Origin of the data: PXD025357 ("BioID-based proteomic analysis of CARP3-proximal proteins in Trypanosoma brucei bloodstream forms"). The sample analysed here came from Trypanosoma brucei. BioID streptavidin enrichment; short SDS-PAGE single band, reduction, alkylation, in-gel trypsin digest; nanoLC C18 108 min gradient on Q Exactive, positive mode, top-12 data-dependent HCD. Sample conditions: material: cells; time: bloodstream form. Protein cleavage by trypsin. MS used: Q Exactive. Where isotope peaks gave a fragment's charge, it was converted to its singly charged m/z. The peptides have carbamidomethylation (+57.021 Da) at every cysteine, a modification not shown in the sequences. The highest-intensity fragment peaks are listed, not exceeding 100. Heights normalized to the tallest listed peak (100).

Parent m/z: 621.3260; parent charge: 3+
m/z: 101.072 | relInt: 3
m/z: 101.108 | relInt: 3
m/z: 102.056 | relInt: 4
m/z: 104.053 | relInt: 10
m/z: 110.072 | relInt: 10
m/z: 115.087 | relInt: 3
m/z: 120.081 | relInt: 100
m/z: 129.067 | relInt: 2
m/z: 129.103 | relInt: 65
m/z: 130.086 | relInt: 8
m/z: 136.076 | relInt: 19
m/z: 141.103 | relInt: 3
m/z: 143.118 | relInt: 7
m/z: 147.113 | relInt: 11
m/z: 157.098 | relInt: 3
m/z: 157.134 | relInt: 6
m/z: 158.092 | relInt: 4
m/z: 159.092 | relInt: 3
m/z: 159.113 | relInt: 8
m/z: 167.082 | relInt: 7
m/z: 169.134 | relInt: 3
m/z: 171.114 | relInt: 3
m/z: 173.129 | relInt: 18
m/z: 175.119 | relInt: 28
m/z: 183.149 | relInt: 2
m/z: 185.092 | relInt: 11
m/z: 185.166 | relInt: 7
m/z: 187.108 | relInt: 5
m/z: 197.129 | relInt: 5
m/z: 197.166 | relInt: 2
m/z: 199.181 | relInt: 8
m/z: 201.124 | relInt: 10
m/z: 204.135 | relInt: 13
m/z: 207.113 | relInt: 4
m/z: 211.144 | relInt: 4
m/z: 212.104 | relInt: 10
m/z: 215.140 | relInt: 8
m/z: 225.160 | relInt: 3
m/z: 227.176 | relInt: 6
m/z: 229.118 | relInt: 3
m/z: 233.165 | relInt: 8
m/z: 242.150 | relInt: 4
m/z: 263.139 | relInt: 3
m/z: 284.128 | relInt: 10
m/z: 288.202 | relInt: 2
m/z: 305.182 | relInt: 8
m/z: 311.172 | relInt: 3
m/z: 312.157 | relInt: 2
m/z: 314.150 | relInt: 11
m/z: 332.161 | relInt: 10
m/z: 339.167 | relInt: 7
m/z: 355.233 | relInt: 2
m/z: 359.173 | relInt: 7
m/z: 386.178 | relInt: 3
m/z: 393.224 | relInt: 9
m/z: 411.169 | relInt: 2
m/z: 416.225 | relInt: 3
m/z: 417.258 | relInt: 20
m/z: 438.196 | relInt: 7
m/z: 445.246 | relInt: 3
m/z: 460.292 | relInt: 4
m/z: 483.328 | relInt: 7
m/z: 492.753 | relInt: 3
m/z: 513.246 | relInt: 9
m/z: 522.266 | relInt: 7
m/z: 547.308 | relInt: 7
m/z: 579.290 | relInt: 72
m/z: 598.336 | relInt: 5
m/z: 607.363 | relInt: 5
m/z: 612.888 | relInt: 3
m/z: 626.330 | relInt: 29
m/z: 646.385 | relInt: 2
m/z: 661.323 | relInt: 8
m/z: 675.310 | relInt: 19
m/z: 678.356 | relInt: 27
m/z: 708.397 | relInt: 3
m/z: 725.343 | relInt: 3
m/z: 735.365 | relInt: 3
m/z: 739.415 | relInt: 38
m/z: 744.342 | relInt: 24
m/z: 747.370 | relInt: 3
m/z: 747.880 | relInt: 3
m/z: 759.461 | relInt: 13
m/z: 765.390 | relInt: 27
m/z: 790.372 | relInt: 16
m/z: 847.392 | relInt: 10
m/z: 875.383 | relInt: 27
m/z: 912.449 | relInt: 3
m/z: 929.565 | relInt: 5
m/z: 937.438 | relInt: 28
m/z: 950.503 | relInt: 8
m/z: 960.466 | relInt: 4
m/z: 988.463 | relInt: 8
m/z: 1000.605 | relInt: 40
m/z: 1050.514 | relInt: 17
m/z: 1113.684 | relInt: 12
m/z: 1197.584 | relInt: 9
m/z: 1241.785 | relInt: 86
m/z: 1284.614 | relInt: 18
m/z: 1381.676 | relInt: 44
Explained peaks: 120.08 [imm. F] | 579.29 [y5] | 739.42 [b6] | 626.33 [b5] | 175.12 [y1] | 765.39 [y7] | 678.36 [y6] | 201.12 [a2] | 110.07 [imm. H] | 513.25 [b4] | 393.22 [y3] | 950.50 [b8] | 661.32 [y6-NH3] | 522.27 [y4] | 359.17 [int PNF] | 598.34 [a5] | 158.09 [y1-NH3] | 102.06 [imm. E] | 229.12 [b2] | 747.37 [y7-H2O] | 912.45 [y8] | 735.37 [b13^2]
Best candidate: LDFHLIPNFSVGEAFR
Certainty: very high, 99%
Calculated monoisotopic mass: 1860.9523 Da | Precursor error: +2.1 ppm | Explained intensity: 34% | Bonds covered: 11 of 15 | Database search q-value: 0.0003 | From protein: Tuzin (Tb04.26G5.90, Q585L1) | Location: 538-553 | Precursor neutral mass: 1860.956 Da | Residues the ladder does not order: L1-D2, F3-H4, P7-N8, A14-F15